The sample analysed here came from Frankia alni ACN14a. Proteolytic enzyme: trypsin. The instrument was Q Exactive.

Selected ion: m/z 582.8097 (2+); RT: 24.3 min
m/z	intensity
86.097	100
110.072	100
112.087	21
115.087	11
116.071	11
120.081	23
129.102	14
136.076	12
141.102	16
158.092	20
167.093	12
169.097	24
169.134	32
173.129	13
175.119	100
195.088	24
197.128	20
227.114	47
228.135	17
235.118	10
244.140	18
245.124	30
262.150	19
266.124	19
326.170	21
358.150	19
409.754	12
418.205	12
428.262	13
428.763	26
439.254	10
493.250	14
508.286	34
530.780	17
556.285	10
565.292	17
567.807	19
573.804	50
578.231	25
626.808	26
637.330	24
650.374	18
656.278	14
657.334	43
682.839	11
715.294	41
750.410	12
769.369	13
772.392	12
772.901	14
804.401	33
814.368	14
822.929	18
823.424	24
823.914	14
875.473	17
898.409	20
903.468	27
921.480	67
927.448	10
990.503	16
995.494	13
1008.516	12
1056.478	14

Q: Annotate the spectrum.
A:
86.097	Imm-L/I
175.119	y1
921.480	y8
573.804	precursor-H2O 2+
227.114	b2-NH3
657.334	b6
508.286	y4
804.401	b7
245.124	y2-NH3
903.468	b8
637.330	y5
120.081	Imm-F
112.087	Imm-R-NH3
158.092	y1-NH3
262.150	y2
244.140	b2
875.473	a8
530.780	y9-NH3 2+
990.503	b9
750.410	y6

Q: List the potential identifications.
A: SRGNLEFVSR - almost certain, 99%
Probably mixed in: GGIAGHPVELVHC[+57.0215]NER [z=3] - b3 228.135, y3 418.205, b6 493.250, y4 578.231, y5 715.294, y6 814.368, y7 927.448